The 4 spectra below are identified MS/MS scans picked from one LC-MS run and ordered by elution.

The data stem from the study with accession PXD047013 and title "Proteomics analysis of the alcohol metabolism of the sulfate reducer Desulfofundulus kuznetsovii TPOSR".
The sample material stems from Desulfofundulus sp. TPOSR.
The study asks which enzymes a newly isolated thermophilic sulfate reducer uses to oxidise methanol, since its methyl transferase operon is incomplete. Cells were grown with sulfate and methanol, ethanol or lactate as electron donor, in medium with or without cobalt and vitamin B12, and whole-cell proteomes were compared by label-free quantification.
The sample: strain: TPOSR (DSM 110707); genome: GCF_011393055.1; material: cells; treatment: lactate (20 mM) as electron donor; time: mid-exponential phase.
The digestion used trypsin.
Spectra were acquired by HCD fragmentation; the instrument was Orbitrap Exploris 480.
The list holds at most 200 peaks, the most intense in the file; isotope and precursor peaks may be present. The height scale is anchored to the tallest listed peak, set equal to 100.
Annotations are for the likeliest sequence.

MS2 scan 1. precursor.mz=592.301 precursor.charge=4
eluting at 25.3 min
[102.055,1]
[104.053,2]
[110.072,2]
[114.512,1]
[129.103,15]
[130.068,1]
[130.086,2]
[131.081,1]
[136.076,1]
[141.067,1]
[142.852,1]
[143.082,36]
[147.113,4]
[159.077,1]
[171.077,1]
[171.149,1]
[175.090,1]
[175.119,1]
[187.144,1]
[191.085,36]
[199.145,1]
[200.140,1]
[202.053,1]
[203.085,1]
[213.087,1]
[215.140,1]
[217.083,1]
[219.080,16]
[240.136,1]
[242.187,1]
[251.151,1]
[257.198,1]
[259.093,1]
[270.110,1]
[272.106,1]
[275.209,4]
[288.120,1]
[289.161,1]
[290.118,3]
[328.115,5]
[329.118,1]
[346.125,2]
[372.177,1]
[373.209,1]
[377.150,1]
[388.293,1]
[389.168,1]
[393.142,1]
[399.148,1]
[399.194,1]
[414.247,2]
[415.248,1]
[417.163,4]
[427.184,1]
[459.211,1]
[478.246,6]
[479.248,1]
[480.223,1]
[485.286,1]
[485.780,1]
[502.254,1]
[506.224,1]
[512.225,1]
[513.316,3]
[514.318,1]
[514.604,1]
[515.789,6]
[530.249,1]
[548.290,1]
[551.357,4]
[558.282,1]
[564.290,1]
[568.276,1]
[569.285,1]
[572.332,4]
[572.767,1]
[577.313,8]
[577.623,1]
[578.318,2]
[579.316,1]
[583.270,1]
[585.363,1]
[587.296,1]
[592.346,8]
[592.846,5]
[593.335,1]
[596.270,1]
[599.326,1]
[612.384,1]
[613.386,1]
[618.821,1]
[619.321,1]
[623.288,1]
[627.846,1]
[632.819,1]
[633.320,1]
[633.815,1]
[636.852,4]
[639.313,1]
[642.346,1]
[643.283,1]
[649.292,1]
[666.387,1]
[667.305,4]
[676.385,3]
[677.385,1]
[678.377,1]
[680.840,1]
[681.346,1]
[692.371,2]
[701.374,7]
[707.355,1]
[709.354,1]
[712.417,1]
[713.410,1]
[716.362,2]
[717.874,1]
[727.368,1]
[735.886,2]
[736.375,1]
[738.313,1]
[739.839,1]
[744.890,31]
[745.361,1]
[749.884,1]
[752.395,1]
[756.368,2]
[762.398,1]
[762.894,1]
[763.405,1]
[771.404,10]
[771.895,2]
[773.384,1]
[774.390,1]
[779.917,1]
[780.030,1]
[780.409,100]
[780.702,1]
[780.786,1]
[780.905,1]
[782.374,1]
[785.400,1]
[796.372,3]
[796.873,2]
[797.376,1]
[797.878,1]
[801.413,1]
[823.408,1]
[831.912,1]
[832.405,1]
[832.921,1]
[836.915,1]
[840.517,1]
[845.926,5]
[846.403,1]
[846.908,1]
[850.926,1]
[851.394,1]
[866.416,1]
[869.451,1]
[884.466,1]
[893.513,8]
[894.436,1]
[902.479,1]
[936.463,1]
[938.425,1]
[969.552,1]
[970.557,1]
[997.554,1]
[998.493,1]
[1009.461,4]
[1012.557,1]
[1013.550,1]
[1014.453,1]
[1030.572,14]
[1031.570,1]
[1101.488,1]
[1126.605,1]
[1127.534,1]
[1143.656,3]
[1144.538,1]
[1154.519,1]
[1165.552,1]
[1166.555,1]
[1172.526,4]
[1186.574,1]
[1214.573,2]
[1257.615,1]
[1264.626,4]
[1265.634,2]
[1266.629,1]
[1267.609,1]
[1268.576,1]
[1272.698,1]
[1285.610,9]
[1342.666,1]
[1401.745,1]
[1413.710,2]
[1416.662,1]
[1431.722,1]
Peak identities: 102.055 [immonium E]; 104.053 [immonium M]; 136.076 [immonium Y]; 175.119 [y1]; 200.140 [b2]; 289.161 [y5++]; 414.247 [y4-CH4SO]; 415.248 [y4-CH4SO M+1]; 478.246 [y4]; 479.248 [y4 M+1]; 513.316 [y5-CH4SO]; 514.318 [y5-CH4SO M+1]; 577.313 [y5]; 578.318 [y5 M+1]; 579.316 [y5 M+2]; 612.384 [y6-CH4SO]; 613.386 [y6-CH4SO M+1]; 623.288 [b5]; 632.819 [b11++]; 633.320 [b11++ M+1]; 676.385 [y6]; 677.385 [y6 M+1]; 738.313 [b6]; 796.372 [b14++]; 796.873 [b14++ M+1]; 797.376 [b14++ M+2]; 797.878 [b14++ M+3]; 866.416 [b7]; 936.463 [b17-NH3++]; 1165.552 [b10]; 1166.555 [b10 M+1]; 1264.626 [b11]; 1265.634 [b11 M+1]; 1266.629 [b11 M+2]
Best hit: AKEYMDKGELVPDDVVVGM[Oxidation]VR
How sure: 90%
Residues the ladder does not order: A1-K2, E3-M5, G8-L10, P12-D14, G18-V20

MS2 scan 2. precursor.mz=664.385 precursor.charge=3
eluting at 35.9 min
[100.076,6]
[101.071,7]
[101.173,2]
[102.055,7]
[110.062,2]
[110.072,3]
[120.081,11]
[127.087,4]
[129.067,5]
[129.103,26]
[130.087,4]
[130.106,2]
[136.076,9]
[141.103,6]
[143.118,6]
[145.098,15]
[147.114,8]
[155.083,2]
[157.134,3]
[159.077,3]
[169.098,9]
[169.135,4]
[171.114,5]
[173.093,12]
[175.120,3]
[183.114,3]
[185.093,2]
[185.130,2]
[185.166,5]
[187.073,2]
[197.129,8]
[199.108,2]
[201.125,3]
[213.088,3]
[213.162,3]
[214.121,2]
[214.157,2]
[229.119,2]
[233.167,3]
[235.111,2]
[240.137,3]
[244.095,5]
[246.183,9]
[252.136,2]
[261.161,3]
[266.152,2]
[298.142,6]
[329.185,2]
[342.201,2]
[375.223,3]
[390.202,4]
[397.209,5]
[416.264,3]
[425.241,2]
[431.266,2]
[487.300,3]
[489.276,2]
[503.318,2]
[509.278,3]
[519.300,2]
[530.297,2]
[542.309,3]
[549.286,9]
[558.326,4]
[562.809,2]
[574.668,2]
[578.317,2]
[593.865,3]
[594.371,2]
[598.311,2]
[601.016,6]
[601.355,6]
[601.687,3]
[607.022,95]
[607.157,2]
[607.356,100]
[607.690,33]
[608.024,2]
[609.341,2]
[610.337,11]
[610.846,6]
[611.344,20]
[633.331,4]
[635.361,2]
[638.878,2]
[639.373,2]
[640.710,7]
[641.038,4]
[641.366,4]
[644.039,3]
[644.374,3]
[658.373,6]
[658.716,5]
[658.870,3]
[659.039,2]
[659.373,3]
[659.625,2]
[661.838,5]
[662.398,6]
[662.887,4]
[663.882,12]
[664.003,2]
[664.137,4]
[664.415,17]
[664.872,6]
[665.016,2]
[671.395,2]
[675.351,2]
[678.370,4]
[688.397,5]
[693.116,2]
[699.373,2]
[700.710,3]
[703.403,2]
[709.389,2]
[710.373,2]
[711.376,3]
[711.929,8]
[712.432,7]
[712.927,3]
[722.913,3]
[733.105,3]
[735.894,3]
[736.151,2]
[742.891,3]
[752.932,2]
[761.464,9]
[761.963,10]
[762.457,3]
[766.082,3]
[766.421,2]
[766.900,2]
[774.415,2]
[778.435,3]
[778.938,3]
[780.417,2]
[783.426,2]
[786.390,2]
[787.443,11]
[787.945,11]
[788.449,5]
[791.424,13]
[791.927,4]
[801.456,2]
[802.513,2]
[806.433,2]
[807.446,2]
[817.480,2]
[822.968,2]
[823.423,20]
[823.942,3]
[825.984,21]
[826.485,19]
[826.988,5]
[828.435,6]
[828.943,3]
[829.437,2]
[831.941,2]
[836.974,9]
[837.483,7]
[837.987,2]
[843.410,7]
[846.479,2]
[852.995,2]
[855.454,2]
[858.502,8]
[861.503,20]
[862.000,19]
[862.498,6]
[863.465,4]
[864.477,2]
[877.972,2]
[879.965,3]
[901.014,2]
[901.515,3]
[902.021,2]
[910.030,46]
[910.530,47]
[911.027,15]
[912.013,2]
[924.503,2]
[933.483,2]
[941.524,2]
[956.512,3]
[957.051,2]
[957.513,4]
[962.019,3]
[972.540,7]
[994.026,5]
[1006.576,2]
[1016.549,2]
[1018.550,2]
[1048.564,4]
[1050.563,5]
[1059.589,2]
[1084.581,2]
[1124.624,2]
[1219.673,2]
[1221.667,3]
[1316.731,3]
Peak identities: 102.055 [immonium E]; 110.072 [immonium H]; 129.103 [y1-H2O]; 130.087 [y1-NH3]; 130.106 [y1-H2O M+1]; 145.098 [a2]; 147.114 [y1]; 155.083 [b2-H2O]; 173.093 [b2]; 246.183 [y2]; 252.136 [b3-H2O]; 298.142 [PAE internal]; 375.223 [y3]; 397.209 [PAEV internal]; 503.318 [y4]; 574.668 [y15+++]; 593.865 [y10++]; 594.371 [y10++ M+1]; 607.022 [y16+++]; 607.356 [y16+++ M+1]; 607.690 [y16+++ M+2]; 608.024 [y16+++ M+3]; 662.398 [y11++]; 711.929 [y12++]; 712.432 [y12++ M+1]; 712.927 [y12++ M+2]; 761.464 [y13++]; 761.963 [y13++ M+1]; 802.513 [y7]; 825.984 [y14++]; 826.485 [y14++ M+1]; 826.988 [y14++ M+2]; 852.995 [y15-NH3++]; 861.503 [y15++]; 862.000 [y15++ M+1]; 862.498 [y15++ M+2]; 910.030 [y16++]; 910.530 [y16++ M+1]; 911.027 [y16++ M+2]
Best hit: ATPAEVVHRVESLVKEVK
How sure: 99%
Residues the ladder does not order: A1-T2, R9-E11, S12-V14

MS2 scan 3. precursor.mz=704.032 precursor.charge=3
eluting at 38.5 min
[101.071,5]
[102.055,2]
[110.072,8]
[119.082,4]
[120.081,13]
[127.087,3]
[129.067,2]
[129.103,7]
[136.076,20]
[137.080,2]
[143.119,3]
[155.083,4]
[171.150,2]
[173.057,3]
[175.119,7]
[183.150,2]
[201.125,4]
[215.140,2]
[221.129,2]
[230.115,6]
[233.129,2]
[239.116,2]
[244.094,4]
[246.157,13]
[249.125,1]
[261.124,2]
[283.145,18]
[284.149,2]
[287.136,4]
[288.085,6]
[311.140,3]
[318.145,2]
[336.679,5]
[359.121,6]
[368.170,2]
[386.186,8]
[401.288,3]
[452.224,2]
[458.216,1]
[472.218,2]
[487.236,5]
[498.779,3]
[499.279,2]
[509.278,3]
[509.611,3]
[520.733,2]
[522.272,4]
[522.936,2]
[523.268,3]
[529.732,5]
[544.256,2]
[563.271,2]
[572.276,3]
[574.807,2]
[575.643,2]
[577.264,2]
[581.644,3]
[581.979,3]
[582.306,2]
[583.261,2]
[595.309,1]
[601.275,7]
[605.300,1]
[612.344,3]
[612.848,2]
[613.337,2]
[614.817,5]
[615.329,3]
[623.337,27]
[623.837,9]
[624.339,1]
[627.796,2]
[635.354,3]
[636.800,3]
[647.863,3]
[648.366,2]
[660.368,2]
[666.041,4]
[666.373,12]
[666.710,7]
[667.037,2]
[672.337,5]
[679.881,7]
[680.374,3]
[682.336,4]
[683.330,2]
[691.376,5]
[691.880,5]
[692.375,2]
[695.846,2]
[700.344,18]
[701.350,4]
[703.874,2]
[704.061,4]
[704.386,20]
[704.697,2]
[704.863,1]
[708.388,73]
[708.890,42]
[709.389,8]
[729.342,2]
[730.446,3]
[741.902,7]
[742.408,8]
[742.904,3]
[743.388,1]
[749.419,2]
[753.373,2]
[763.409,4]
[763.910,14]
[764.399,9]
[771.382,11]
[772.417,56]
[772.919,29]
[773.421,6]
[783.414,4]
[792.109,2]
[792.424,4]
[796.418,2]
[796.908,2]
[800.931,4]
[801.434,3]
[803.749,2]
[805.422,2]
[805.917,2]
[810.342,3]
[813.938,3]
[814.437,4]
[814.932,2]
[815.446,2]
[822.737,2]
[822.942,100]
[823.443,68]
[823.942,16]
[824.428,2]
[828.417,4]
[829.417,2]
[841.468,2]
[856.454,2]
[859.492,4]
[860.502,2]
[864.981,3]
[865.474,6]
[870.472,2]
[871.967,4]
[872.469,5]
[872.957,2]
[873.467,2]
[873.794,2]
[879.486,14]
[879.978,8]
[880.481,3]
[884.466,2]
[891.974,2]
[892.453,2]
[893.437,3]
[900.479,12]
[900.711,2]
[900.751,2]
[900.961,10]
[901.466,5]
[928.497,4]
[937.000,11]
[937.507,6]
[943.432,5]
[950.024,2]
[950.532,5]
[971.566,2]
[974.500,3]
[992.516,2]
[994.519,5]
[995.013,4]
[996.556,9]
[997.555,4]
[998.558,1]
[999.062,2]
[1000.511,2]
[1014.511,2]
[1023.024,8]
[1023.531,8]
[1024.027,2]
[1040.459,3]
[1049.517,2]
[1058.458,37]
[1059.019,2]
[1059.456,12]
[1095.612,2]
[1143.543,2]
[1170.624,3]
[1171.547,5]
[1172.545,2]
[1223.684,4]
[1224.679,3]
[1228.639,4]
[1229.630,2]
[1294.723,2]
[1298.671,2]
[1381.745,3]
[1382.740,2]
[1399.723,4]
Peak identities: 102.055 [immonium E]; 110.072 [immonium H]; 120.081 [immonium F]; 136.076 [immonium Y]; 137.080 [immonium Y M+1]; 175.119 [y1]; 283.145 [a2]; 284.149 [a2 M+1]; 311.140 [b2]; 401.288 [y3]; 498.779 [y8++]; 499.279 [y8++ M+1]; 581.644 [y16+++]; 581.979 [y16+++ M+1]; 612.344 [y11++]; 612.848 [y11++ M+1]; 647.863 [y12++]; 648.366 [y12++ M+1]; 691.376 [y13++]; 691.880 [y13++ M+1]; 730.446 [y6]; 741.902 [y14++]; 742.408 [y14++ M+1]; 742.904 [y14++ M+2]; 814.437 [y15-H2O++]; 814.932 [y15-H2O++ M+1]; 841.468 [y7-H2O]; 859.492 [y7]; 860.502 [y7 M+1]; 871.967 [y16++]; 872.469 [y16++ M+1]; 900.479 [y17++]; 996.556 [y8]; 997.555 [y8 M+1]; 998.558 [y8 M+2]; 1095.612 [y9]; 1223.684 [y11]; 1224.679 [y11 M+1]; 1294.723 [y12]; 1381.745 [y13]; 1382.740 [y13 M+1]
Best hit: YFGPYTSAGAVHETLDLLR
How sure: 99%
Residues the ladder does not order: Y1-F2, P4-Y5, G9-A10, T14-D16
Probably co-isolated: TFHTGGVAGDDITQGLPRVEELFEAR/4 at m/z 704.61, with 246.157 [y2]; 249.125 [b2]; 386.186 [b3]; 522.272 [y4]; 544.256 [b5]; 601.275 [b6]; 635.354 [y5]; 700.344 [b7]; 764.399 [y6]; 771.382 [b8]; 893.437 [y7]; 943.432 [b10]; 1058.458 [b11]; 1171.547 [b12]

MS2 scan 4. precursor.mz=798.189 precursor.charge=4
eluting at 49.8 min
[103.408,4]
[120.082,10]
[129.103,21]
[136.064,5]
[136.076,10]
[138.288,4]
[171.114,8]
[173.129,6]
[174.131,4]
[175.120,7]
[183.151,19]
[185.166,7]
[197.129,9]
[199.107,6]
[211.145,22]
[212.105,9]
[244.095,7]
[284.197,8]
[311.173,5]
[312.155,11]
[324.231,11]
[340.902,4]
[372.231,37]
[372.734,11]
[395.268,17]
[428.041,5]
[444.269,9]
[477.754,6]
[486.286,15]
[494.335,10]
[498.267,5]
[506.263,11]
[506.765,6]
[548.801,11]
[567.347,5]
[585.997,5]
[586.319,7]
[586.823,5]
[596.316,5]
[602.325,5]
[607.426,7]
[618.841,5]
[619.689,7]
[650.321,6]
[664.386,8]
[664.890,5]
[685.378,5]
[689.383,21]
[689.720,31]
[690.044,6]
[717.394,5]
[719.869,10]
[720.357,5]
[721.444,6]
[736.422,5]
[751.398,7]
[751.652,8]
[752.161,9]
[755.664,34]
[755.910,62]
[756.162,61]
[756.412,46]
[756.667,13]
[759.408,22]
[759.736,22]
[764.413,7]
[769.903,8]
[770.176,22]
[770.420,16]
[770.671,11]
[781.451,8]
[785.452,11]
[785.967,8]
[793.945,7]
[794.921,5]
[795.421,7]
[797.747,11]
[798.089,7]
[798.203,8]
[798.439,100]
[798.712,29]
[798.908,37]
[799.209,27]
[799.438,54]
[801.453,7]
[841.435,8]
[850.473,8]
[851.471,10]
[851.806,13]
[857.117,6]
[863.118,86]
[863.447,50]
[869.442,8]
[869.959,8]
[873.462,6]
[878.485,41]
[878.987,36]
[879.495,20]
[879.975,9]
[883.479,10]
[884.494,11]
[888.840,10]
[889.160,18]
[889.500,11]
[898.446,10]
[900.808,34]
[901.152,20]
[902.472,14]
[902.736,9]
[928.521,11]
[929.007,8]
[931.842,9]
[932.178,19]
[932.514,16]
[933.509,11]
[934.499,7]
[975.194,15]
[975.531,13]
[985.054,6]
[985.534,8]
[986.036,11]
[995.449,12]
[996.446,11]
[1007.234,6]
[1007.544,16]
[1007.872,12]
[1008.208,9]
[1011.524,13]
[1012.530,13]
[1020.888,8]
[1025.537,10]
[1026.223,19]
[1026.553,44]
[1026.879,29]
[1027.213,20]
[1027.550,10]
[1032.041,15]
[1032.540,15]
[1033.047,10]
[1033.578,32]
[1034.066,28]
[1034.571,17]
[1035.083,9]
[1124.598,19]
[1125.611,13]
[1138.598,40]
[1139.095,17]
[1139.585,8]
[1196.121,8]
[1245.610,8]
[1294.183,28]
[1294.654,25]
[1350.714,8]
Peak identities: 171.114 [b2]; 175.120 [y1]; 284.197 [GII internal]; 311.173 [PNV internal]; 372.231 [y6++]; 372.734 [y6++ M+1]; 486.286 [y8++]; 506.263 [b9++]; 506.765 [b9++ M+1]; 585.997 [y15+++]; 602.325 [b11-H2O++]; 664.386 [y11++]; 664.890 [y11++ M+1]; 689.383 [y18+++]; 689.720 [y18+++ M+1]; 755.664 [y26++++]; 755.910 [y26++++ M+1]; 756.162 [y26++++ M+2]; 756.412 [y26++++ M+3]; 785.452 [y13++]; 793.945 [precursor-NH3++++]; 869.959 [y15-NH3++]; 878.485 [y15++]; 878.987 [y15++ M+1]; 879.495 [y15++ M+2]; 888.840 [y23+++]; 931.842 [y24+++]; 932.178 [y24+++ M+1]; 932.514 [y24+++ M+2]; 985.054 [y17++]; 1011.524 [b9]; 1012.530 [b9 M+1]; 1026.223 [y27+++]; 1026.553 [y27+++ M+1]; 1026.879 [y27+++ M+2]; 1027.213 [y27+++ M+3]; 1033.578 [y18++]; 1124.598 [b10]; 1125.611 [b10 M+1]; 1138.598 [y20-H2O++]; 1139.095 [y20-H2O++ M+1]
Best hit: LGPEEITRDIPNVGEEILKDLDERGIIR
How sure: 90%
Residues the ladder does not order: P3-E4, I6-D9, N12-V13, G14-E15, E16-I17, L18-D20, L21-D22, E23-I27